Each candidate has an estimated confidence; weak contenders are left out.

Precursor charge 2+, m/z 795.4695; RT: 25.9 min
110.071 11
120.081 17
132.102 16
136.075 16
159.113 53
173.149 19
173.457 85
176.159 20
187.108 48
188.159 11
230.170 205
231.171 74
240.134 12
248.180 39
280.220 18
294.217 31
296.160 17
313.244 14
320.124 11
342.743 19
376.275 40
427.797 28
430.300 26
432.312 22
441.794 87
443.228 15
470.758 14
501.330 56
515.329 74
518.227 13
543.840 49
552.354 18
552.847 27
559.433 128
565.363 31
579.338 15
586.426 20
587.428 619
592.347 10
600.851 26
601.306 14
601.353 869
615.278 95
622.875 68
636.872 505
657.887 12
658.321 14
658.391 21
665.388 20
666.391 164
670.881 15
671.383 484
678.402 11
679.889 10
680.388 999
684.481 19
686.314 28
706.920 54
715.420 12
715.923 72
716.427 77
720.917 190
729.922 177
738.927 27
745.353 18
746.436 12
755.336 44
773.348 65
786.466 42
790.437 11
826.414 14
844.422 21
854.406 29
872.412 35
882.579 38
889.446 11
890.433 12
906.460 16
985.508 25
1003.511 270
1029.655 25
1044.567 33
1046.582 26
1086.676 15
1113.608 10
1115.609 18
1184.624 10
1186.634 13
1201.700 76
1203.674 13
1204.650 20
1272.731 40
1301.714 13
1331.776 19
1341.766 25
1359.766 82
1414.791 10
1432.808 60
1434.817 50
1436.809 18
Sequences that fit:
1) (tmt)-K(tmt)PPTFGDASVI: 0.99
Chemical formula: C68[13C]8H122N14[15N]2O20
Precursor mass error: +0.9 ppm
Bond coverage: 9 of 10
Protein: ATP synthase F(1) complex subunit gamma, mitochondrial (ATP5F1C, P36542)
Specificity: one end was not made by the enzyme
Residues the ladder does not order: P3-T4
Annotated peaks:
b9²⁺	680.388
b7²⁺	601.353
b1	587.428
b8²⁺	636.872
b9-H2O²⁺	671.383
y10	1003.511
intact tag	230.170
b10-H2O²⁺	720.917
b10²⁺	729.922
a1	559.433
internal-PPTFGD	615.278
b9	1359.766
b7	1201.700
y2	231.171
b5²⁺	515.329
internal-SV-CO	159.113
b6²⁺	543.840
internal-SV	187.108
precursor-H2O²⁺	786.466
b8	1272.731
b4	882.579
y10-H2O	985.508
b9-H2O	1341.766
b5	1029.655
b2	684.481
a9	1331.776
internal-PPT	296.160
imm(F)	120.081
y9	906.460
y1	132.102
internal-PPTF	443.228
b6	1086.676
internal-PTFGD	518.227
internal-FGD	320.124
b7-H2O²⁺	592.347

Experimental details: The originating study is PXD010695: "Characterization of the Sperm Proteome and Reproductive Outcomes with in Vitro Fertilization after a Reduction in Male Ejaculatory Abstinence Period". Sample origin: Homo sapiens. The sample: material: sperm from semen; clinical group: normal. Digestion protease: trypsin. The fragmentation method was HCD, and the measurements were made on Orbitrap Fusion.